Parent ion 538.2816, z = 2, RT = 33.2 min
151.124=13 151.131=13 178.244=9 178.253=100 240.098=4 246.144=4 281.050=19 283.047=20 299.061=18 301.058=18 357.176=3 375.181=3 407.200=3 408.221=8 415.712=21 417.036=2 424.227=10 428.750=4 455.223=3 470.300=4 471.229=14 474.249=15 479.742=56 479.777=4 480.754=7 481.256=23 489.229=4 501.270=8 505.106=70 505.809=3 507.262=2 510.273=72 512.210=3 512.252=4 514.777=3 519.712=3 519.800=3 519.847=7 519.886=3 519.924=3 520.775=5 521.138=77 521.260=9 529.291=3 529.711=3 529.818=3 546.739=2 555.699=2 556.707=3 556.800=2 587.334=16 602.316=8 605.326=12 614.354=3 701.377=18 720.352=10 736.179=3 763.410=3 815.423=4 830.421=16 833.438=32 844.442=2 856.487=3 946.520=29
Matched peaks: 246.144 = y2 +QV | 489.229 = y4 +NE | 602.316 = y5 +L | 375.181 = b3 +RM[+15.9949]A | 474.249 = b4 +V | 587.334 = b5 +L | 701.377 = b6 +N | 830.421 = b7 +E | 415.712 = b7(2+) | 479.742 = b8(2+) +Q | 357.176 = y3-H2O | 407.200 = b7-NH3(2+)
Match: RM[+15.9949]AVLNEQV
Certainty: almost certain
Mods: oxidation on M2
Elemental formula: C44H78N14O15S
Calculated mass: 1074.5492 Da
Precursor error: -0.5 ppm
Share of listed intensity explained: 19%
Bonds covered: 6 of 8
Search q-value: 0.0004
Protein: Nuclear autoantigenic sperm protein (NASP, P49321)
Location: 617-625
Protein's organism: Homo sapiens
Order not fixed by the main ion series: R1-A3
Probably mixed in: KLIDRTESL/2 at m/z 537.81, with 470.300 = b4 | 605.326 = y5 | 720.352 = y6 | 833.438 = y7 | 856.487 = b7 | 946.520 = y8

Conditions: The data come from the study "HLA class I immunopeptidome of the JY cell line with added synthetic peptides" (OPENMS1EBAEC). Sample: Homo sapiens. Recorded for this sample: strain: JY cell line. The analysis was done without digesting the sample with a protease. Fragmentation by CID.